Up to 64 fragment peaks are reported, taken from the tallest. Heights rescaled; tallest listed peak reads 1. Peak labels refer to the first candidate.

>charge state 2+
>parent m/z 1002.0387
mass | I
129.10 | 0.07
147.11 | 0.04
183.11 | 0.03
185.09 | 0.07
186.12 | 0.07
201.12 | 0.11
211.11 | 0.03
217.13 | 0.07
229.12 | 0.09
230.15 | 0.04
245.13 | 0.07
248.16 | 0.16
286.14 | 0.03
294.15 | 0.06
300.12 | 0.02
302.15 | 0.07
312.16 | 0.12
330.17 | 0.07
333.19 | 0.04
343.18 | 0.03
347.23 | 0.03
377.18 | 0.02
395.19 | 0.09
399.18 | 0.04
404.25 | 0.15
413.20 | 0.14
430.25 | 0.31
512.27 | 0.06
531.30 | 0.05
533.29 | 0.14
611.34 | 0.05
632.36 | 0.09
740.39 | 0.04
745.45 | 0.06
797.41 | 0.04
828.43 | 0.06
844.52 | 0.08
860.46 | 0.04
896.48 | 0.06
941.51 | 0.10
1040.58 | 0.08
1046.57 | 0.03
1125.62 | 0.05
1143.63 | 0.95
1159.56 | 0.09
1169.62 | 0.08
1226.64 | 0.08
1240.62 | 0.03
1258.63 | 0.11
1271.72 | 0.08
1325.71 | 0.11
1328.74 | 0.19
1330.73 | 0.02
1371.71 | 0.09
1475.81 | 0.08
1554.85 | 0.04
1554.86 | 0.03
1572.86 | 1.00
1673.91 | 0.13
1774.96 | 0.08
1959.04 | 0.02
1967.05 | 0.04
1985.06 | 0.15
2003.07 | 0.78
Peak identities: 147.11 -> y1, 248.16 -> y2, 347.23 -> y3, 404.25 -> y4, 533.29 -> y5, 632.36 -> y6, 745.45 -> y7, 844.52 -> y8, 1046.57 -> y10, 1143.63 -> y11, 1271.72 -> y12, 1328.74 -> y13, 1475.81 -> y14, 1572.86 -> y15, 1673.91 -> y16, 1774.96 -> y17, 229.12 -> b2, 330.17 -> b3, 1159.56 -> b11, 1258.63 -> b12, 1371.71 -> b13, 129.10 -> y1-H2O, 230.15 -> y2-H2O, 1125.62 -> y11-H2O, 1554.86 -> y15-H2O, 211.11 -> b2-H2O, 312.16 -> b3-H2O, 413.20 -> b4-H2O, 1240.62 -> b12-H2O, 201.12 -> a2, 2003.07 -> precursor, 185.09 -> PS internal, 186.12 -> GK internal, 217.13 -> PF-CO internal, 245.13 -> PF internal, 286.14 -> VEG internal, 300.12 -> PSD internal, 302.15 -> PFG internal, 333.19 -> FGK internal, 430.25 -> PFGK internal, 512.27 -> PSDVL internal, 611.34 -> PSDVLV internal
Shortlist: {"EVTTPFGKPSDVLVEGVTK": "99%"}
Mods: none
Chemical formula: C90H147N21O30
Calculated mass: 2002.0623 Da
Mass error: +0.3 ppm
Protein: S-methyl-5'-thioadenosine phosphorylase (LOC113499273, A0A7E5W4R3)
Location: 30-48
Species: Trichoplusia ni
Measured neutral mass: 2002.063 Da
Residues the ladder does not order: E1-V2, S10-D11

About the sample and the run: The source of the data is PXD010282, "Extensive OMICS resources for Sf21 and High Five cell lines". Species in the dataset: Spodoptera frugiperda and Trichoplusia ni. Conditions of this sample: strain: High Five; material: cells; extract: tryptic peptides, high pH reversed-phase prefractionated; method: MaxQuant Andromeda peak list, HCD FTMS. Proteolytic enzyme: trypsin. Peaks come from MaxQuant's processed lists, in which most multiply charged fragments are given as 1+.